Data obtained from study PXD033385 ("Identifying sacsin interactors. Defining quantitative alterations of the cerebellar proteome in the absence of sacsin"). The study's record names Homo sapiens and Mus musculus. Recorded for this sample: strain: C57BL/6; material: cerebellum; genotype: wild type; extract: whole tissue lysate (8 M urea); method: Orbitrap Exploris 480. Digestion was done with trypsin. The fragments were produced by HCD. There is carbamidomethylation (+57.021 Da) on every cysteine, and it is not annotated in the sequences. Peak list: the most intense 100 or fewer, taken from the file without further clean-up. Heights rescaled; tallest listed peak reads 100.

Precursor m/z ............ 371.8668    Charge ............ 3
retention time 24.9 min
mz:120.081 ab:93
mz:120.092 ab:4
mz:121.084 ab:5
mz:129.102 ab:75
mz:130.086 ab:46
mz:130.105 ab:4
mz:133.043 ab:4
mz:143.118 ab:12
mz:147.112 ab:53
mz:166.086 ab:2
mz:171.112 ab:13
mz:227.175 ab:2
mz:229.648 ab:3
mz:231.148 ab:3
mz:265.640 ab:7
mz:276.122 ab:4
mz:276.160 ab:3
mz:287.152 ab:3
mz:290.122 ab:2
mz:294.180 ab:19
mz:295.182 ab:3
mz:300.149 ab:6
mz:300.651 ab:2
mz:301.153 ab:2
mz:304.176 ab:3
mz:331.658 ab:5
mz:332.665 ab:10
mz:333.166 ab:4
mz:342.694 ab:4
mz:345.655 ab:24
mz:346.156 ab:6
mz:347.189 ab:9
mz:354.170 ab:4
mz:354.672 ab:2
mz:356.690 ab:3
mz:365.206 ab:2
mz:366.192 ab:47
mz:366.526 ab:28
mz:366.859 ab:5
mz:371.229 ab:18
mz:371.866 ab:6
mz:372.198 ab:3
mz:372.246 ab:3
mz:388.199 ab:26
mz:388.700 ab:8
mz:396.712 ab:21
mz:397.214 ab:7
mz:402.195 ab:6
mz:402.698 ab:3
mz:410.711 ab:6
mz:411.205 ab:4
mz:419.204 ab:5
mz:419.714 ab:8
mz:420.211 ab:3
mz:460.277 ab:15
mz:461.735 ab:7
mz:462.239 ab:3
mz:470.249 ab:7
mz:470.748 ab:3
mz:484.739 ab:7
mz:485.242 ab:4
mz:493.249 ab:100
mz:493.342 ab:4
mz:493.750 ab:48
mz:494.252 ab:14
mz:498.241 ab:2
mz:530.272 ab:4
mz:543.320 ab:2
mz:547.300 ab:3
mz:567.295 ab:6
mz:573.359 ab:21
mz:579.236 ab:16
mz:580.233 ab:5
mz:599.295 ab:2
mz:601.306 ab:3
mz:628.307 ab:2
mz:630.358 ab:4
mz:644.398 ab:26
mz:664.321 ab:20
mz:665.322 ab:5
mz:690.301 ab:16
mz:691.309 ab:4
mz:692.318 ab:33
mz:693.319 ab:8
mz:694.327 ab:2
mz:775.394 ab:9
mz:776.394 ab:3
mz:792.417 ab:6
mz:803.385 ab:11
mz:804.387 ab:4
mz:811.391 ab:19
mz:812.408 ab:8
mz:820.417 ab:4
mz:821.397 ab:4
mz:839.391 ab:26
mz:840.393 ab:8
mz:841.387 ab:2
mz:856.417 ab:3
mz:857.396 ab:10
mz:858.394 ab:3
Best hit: KFRDCLFK [confident]
Modifications: only the fixed ones; Chemical formula: C51H80N14O12S; Precursor mass error: -1.4 ppm; Share of listed intensity explained: 65%; Backbone bonds with an ion: 6 of 7; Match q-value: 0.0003; Neutral mass: 1112.579 Da
Fragment matches: imm(F) (120.081) | imm(F) 13C (121.084) | y1-H2O (129.102) | y1-NH3 (130.086) | y1-H2O 13C (130.105) | imm(C(cam)) (133.043) | y1 (147.112) | b4-NH3++ (265.640) | y2 (294.180) | y2 13C (295.182) | internal FR (304.176) | y5-H2O++ (332.665) | y5-H2O++ 13C (333.166) | b5-NH3++ (345.655) | b5-NH3++ 13C (346.156) | b5++ (354.170) | b5++ 13C (354.672) | precursor-NH3+++ (366.192) | precursor-NH3+++ 13C (366.526) | precursor-NH3+++ 13C2 (366.859) | precursor+++ (371.866) | precursor+++ 13C (372.198) | b6-NH3++ (402.195) | b6-NH3++ 13C (402.698) | b6++ (410.711) | y6-NH3++ (411.205) | internal FRD (419.204) | y6++ (419.714) | internal FRD 13C (420.211) | y7-NH3++ (484.739) | y7-NH3++ 13C (485.242) | y7++ (493.249) | y7++ 13C (493.750) | y7++ 13C2 (494.252) | b4-NH3 (530.272) | b4 (547.300) | y4 (567.295) | internal FRDC (579.236) | y5-H2O (664.321) | y5-H2O 13C (665.322) | b5-NH3 (690.301) | b5-NH3 13C (691.309) | a6 (792.417) | b6-NH3 (803.385) | b6-NH3 13C (804.387) | b6 (820.417) | y6-NH3 (821.397)